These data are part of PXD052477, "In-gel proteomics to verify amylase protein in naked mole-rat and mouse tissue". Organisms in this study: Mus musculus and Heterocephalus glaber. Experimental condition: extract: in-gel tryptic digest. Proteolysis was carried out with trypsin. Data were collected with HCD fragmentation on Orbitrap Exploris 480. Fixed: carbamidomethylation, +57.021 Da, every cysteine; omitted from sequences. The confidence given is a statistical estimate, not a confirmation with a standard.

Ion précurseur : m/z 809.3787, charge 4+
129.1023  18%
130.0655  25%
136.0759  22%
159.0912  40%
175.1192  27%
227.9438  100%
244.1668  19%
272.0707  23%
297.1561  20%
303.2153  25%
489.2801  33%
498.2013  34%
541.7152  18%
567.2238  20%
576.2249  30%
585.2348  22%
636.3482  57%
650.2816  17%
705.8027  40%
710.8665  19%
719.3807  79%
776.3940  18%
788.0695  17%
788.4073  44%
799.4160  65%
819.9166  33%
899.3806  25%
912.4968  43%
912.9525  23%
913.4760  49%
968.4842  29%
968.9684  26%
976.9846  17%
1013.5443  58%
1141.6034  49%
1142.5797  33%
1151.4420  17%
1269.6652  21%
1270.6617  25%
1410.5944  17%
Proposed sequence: CQ[Ammonia-loss]VKDHEDSSLQWSNPAQQTLYFGEKR
Confidence: 75%
Peak labels:
| m/z | ion |
|---|---|
| 136.0759 | immonium Y |
| 159.0912 | immonium W |
| 175.1192 | y1 |
| 272.0707 | b2 |
| 297.1561 | internal-PAQ |
| 303.2153 | y2 |
| 489.2801 | y4 |
| 498.2013 | b8^2+ |
| 541.7152 | b9^2+ |
| 576.2249 | b10-H2O^2+ |
| 585.2348 | b10^2+ |
| 636.3482 | y5 |
| 705.8027 | b12^2+ |
| 710.8665 | y12-NH3^2+ |
| 719.3807 | y12^2+ |
| 776.3940 | y13^2+ |
| 799.4160 | y6 |
| 819.9166 | y14^2+ |
| 899.3806 | b15^2+ |
| 912.4968 | y7 |
| 912.9525 | y15^2+ |
| 976.9846 | y16^2+ |
| 1013.5443 | y8 |
| 1141.6034 | y9 |
| 1151.4420 | b10-H2O |
| 1269.6652 | y10 |
| 1270.6617 | y10 13C |
| 1410.5944 | b12 |